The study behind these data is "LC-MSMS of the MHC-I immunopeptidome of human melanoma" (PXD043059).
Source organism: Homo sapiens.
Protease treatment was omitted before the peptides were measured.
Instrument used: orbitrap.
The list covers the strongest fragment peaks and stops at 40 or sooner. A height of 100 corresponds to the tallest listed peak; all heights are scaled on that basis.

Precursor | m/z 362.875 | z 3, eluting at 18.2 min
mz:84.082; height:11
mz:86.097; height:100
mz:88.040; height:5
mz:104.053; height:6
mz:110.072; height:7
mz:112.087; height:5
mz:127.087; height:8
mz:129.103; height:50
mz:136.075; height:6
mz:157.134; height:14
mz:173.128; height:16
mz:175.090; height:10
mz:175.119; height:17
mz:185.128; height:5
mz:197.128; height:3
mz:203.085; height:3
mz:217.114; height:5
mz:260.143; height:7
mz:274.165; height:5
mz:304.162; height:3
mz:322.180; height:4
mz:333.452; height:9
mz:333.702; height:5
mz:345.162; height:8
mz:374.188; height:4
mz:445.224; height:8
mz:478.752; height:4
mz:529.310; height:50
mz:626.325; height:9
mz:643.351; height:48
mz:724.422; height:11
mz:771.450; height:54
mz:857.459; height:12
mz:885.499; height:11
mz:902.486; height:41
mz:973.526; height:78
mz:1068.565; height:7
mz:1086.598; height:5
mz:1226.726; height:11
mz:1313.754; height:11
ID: IAMKNPKER
Probability: 99%
PTMs: none; Matched intensity: 71%; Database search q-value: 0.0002; Source protein: Structural maintenance of chromosomes protein 1A (SMC1A, Q14683); Location: 143-151; Neutral mass: 1085.603 Da; Order taken from the database: P6-K7
Identified fragments: y1+ 175.119, y2+ 304.162, y4+ 529.310, y5+ 643.351, y5++ 322.180, y6+ 771.450, y7+ 902.486, y8+ 973.526, b2+ 185.128, y5-NH3+ 626.325, y8-NH3++ 478.752, a2+ 157.134, int(AM-CO) 175.090, int(AM) 203.085, int(MK) 260.143, int(MKN) 374.188, int(AMKN) 445.224, immonium K-NH3 84.082, immonium L/I 86.097, immonium M 104.053, immonium R-NH3 112.087